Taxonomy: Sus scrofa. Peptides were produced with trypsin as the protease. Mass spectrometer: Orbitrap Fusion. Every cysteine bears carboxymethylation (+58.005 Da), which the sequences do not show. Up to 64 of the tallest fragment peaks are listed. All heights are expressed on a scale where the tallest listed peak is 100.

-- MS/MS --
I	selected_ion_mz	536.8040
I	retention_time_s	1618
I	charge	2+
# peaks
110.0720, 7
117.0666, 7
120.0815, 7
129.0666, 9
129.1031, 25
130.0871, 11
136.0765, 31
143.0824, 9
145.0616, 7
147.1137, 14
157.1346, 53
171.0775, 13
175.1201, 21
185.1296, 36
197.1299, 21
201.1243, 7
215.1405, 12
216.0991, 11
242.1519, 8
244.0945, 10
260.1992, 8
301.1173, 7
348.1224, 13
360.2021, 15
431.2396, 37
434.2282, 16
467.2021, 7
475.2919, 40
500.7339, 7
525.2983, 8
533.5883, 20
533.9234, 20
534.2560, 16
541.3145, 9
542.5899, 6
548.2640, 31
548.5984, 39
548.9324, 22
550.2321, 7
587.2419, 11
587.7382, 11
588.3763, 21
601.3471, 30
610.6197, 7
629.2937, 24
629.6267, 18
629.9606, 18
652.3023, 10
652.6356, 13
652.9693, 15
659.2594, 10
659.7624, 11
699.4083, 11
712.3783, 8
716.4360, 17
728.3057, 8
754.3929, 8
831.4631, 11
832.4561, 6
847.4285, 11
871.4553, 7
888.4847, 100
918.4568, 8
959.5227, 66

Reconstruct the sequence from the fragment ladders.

The precursor ion at m/z 536.8040 carries charge 2+, so its neutral mass is 1071.593 Da.

y ladder, read from the C-terminal end, beginning with water plus a proton (19.018):
y1 147.1137: +128.0959 = K
y2 260.1992: +113.0855 = L/I
y4 475.2919: +215.0927 = a gap that could be N + T, or Q + S
y5 588.3763: +113.0844 = L/I
y6 716.4360: +128.0597 = Q
y7 831.4631: +115.0271 = D
y8 888.4847: +57.0216 = G
y9 959.5227: +71.0380 = A
Gap from the last y ion to MH+: 113.08 = L/I

b series (read from the N-terminus; start 1.007, a proton):
b2 185.1296: +184.1223 = a gap that could be A + L/I
b3 242.1519: +57.0223 = G

Partial sequence: LAGDQL(215.0927 Da)LK. Any L could be I.

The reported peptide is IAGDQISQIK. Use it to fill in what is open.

SQ weighs 215.091, for the gap of 215.0927.
The whole peptide comes to 1071.592 Da, against 1071.593 measured.

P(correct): 99%
Peak assignments: y1-H2O (129.10), y1-NH3 (130.09), y1 (147.11), a2 (157.13), b2 (185.13), b3 (242.15), AGD internal (244.09), y2 (260.20), GDQ internal (301.12), y4 (475.29), y5 (588.38), y6-NH3 (699.41), y6 (716.44), y7 (831.46), y8-NH3 (871.46), y8 (888.48), y9 (959.52)